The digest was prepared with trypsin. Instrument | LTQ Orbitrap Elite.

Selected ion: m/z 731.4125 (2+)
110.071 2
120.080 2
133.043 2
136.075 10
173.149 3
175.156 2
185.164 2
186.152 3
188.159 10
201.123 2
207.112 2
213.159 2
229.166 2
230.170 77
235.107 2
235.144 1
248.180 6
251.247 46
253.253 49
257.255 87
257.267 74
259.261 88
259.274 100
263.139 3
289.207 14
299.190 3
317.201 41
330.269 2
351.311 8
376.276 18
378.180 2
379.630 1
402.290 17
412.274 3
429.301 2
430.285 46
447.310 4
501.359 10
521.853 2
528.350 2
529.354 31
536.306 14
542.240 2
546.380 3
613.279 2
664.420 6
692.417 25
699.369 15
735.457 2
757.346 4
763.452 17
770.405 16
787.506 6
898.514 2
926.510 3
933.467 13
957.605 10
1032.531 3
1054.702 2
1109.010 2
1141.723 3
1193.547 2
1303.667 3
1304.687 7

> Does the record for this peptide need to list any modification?
Yes, report a TMT 6/10/11-plex tag on the N-terminus, carbamidomethylation on C7 and a TMT 6/10/11-plex tag on K8.

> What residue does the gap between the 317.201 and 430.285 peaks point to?
The residue matching the gap of 113.084 is leucine or isoleucine (L/I), residue mass 113.084.

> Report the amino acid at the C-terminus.
Lysine, symbol K.

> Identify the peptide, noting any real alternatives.
[+229.1629]-SLVYAYC[+57.0215]K[+229.1629] 99%

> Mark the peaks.
imm. C(cam) = 133.043 | imm. Y = 136.075 | intact tag = 230.170 | a(1) = 289.207 | b(1) = 317.201 | y(1) = 376.276 | a(2) = 402.290 | b(2)-H2O = 412.274 | b(2) = 430.285 | a(3) = 501.359 | b(3) = 529.354 | y(2) = 536.306 | a(4) = 664.420 | b(4) = 692.417 | y(3) = 699.369 | a(5) = 735.457 | b(5) = 763.452 | y(4) = 770.405 | b(6) = 926.510 | y(5) = 933.467 | y(6) = 1032.531

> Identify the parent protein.
Vitellogenin domain-containing protein (MGAL_10B076141, A0A8B6HLJ4), residues 447 to 454; it is shared, with other genes numbering 2.

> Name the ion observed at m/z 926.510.
The ion at m/z 926.510 is b(6), corresponding to the first 6 residues (SLVYAY), charge 1+.

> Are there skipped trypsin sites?
It has none.